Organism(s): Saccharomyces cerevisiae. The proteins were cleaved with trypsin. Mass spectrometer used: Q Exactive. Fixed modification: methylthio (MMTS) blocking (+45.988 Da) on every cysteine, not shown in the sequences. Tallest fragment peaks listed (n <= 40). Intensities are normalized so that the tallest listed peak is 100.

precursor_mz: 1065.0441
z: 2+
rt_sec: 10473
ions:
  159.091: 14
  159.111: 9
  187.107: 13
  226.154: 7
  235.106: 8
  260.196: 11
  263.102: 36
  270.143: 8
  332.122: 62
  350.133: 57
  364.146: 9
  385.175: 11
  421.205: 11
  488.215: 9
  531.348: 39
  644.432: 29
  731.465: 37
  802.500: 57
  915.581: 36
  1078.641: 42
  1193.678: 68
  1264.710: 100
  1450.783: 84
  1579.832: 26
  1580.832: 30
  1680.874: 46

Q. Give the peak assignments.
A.
mz,ion
159.091,W immonium
159.111,internal SV-CO
187.107,internal SV
235.106,a2+
260.196,y2+
263.102,b2+
332.122,b3-H2O+
350.133,b3+
488.215,internal TEWA
531.348,y5+
644.432,y6+
731.465,y7+
802.500,y8+
915.581,y9+
1078.641,y10+
1193.678,y11+
1264.710,y12+
1450.783,y13+
1579.832,y14+
1580.832,y14+ isotope
1680.874,y15+

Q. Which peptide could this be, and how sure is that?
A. {"FDSVTEWADYIASLGTLLK": "99%"}

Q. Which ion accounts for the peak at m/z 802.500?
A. The peak at m/z 802.500 belongs to y8+, i.e. the last 8 residues (ASLGTLLK), charge 1+.

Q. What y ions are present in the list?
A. y2, y5, y6, y7, y8, y9, y10, y11, y12, y13, y14 and y15.